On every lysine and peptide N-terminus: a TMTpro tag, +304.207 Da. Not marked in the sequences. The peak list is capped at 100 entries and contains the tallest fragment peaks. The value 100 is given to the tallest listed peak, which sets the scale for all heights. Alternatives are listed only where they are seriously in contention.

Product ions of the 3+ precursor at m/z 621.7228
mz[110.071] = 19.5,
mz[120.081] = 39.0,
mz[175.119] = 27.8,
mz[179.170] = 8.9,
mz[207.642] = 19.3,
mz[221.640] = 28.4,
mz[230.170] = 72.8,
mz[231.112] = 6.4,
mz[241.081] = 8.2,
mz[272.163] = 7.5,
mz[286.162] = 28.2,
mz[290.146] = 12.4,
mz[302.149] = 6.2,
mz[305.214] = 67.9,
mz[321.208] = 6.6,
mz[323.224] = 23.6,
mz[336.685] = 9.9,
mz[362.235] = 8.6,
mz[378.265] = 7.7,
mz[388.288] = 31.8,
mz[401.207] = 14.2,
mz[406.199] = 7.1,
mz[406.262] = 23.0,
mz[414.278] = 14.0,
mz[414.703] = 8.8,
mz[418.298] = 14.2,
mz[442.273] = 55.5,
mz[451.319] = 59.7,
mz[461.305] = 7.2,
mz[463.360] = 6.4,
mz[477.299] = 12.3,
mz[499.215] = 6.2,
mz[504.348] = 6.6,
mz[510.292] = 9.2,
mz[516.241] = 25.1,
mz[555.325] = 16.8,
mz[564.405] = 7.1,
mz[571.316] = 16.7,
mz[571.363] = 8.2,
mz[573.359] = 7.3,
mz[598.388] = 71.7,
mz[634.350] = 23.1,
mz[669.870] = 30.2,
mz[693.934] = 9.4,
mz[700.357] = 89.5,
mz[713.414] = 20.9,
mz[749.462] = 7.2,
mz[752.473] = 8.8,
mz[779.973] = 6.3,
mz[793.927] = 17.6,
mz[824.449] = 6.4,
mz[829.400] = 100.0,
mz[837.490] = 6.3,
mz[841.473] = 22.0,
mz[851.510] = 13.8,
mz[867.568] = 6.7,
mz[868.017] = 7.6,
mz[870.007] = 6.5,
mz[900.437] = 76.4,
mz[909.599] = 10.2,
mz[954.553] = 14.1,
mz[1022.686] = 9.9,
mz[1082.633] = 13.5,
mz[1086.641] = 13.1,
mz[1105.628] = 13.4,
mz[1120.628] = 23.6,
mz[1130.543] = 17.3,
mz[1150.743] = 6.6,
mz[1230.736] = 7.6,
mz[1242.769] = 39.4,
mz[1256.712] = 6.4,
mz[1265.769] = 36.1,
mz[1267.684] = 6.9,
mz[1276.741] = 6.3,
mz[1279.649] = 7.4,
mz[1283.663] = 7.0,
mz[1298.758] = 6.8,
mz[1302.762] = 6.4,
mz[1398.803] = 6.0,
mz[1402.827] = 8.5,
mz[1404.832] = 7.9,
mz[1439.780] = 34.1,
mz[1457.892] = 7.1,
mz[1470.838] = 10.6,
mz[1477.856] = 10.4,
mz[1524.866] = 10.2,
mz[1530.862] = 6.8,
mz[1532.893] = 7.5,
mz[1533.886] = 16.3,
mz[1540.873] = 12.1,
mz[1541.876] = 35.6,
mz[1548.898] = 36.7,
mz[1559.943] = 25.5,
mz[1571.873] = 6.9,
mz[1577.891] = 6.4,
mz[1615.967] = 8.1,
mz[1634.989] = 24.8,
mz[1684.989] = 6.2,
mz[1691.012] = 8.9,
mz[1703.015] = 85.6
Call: TAKLQDFK
Confidence in the match: very strong
Chemical formula: C67[13C]21H146N14[15N]6O22
Theoretical neutral mass: 1862.1447 Da
Share of listed intensity explained: 22%
Source protein: Serine hydroxymethyltransferase, mitochondrial (Shmt2, Q9CZN7)
Position in protein: 462-469
Observed mass: 1862.147 Da
Stretches of unproven order: none
What each peak is:
mz,ion
120.081,Imm-F
305.214,intact tag
378.265,a1
406.262,b1
451.319,y1
477.299,b2
598.388,y2
693.934,y6^2
713.414,y3
824.449,y4-17
841.473,y4
909.599,b3
954.553,y5
1022.686,b4
1150.743,b5
1265.769,b6
1457.892,y7

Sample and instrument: Source species: Mus musculus. Conditions of this sample: strain: C57BL/6J; genotype: wild type; mixed in run: ages 6, 15, 24 and 30 months. The protease used was trypsin. MS/MS acquired on Orbitrap Fusion Lumos.